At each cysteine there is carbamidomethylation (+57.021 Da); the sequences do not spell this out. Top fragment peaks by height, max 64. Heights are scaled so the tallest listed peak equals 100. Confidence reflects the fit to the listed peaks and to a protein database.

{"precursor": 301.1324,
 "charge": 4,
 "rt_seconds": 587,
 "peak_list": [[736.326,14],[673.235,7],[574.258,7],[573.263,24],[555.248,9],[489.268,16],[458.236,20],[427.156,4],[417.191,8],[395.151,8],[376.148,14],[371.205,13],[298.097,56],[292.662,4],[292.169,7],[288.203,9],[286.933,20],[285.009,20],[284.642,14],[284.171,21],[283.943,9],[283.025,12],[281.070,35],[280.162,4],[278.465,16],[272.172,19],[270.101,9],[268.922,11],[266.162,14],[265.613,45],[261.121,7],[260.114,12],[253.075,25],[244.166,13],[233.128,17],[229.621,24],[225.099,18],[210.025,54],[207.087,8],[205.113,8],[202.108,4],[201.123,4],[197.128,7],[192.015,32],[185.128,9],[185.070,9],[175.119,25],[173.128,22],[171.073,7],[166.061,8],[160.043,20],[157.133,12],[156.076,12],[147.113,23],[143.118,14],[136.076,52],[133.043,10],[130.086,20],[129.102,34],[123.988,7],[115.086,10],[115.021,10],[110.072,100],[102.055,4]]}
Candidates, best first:
1. ACHPYDSSHK	99%
Mods: only the fixed ones
Mass error: +1.9 ppm
Species: Homo sapiens
Observed mass: 1200.500 Da
Stretches of unproven order: A1-H3
Fragment ions: 110.072 (imm(H)), 129.102 (y1-18), 130.086 (y1-17), 133.043 (imm(C(cam))), 136.076 (imm(Y)), 147.113 (y1), 185.070 (b3(2+)), 229.621 (y4(2+)), 266.162 (y2-18), 278.465 (y7(3+)), 284.171 (y2), 371.205 (y3), 376.148 (internal PYD), 395.151 (internal CHP), 417.191 (y7(2+)), 427.156 (internal DSSH), 458.236 (y4), 555.248 (y5-18), 573.263 (y5), 736.326 (y6)

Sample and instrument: Source species: Homo sapiens. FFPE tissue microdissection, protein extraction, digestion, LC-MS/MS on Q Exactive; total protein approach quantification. Sample conditions: material: colorectal tissue, microdissected cells (FFPE); clinical group: adenoma. Proteins were cut into peptides with trypsin. Precursors were fragmented using HCD.